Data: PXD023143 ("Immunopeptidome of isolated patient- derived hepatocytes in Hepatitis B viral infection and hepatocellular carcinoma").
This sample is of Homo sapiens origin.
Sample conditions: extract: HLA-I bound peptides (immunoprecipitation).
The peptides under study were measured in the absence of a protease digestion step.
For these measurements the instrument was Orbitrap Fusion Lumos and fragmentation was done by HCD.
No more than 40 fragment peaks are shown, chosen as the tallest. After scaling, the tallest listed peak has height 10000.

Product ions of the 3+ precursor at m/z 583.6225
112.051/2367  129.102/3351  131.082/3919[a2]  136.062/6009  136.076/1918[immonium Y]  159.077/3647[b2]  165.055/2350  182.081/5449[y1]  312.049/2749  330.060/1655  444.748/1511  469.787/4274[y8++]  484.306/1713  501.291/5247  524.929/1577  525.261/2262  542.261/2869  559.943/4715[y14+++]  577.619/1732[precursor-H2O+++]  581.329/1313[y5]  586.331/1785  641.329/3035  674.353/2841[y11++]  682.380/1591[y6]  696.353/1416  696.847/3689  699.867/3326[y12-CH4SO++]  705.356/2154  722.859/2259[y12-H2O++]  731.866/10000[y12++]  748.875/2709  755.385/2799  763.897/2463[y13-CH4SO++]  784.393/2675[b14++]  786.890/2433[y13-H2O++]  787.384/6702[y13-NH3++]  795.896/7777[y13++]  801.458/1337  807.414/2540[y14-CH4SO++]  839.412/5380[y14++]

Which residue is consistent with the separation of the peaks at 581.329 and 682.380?
A gap of 101.051 fits threonine (T), residue mass 101.048.

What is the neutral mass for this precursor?
The value is 1747.846 Da, the product of (m/z − 1.00728) and 3.

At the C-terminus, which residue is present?
The residue is tyrosine (Y).

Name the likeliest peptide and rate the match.
ASQDM(+15.99)FDKKTKASLY (99%)